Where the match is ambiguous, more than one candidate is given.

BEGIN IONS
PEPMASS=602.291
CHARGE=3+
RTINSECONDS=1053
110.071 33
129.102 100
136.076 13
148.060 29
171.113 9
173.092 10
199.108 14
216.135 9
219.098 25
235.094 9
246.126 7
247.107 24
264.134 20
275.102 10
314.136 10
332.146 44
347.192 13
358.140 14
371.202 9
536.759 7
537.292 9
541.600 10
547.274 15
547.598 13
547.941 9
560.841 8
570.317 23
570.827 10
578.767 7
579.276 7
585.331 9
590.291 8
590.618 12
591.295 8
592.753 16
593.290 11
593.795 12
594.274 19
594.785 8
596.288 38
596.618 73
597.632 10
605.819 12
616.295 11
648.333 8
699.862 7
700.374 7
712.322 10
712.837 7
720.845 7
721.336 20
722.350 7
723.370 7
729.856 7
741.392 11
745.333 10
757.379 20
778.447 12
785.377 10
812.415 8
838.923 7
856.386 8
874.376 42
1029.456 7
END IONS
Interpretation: QYDSTHGKFHGTVKAE
Est. probability: 0.99
Formula: C79H117N23O26; Calculated monoisotopic mass: 1803.8540 Da; Matched intensity: 40%; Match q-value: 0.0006; Protein match: Glyceraldehyde-3-phosphate dehydrogenase (GAPDH, P04406); Protein's organism: Homo sapiens; Residues whose order the peaks leave open: Q1-Y2, S4-T5, G7-F9, H10-V13
Fragment matches:
m/z 110.071: Imm-H
m/z 136.076: Imm-Y
m/z 148.060: y1
m/z 219.098: y2
m/z 264.134: a2
m/z 275.102: b2-NH3
m/z 347.192: y3
m/z 358.140: b6-NH3²⁺
m/z 371.202: y7²⁺
m/z 537.292: y10²⁺
m/z 592.753: b10-NH3²⁺
m/z 596.288: parent-H2O³⁺
m/z 596.618: parent-NH3³⁺
m/z 605.819: y11²⁺
m/z 699.862: y13²⁺
m/z 720.845: b13-H2O²⁺
m/z 721.336: b13-NH3²⁺
m/z 723.370: y7-H2O
m/z 741.392: y7
m/z 757.379: y14²⁺
m/z 785.377: b14-NH3²⁺

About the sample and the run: The study's record names Escherichia coli and Homo sapiens. Recorded for this sample: strain: A549; material: cells. The spectra come from peptides that were not subjected to protease digestion. MS/MS on Orbitrap Exploris 480, fragmentation by HCD.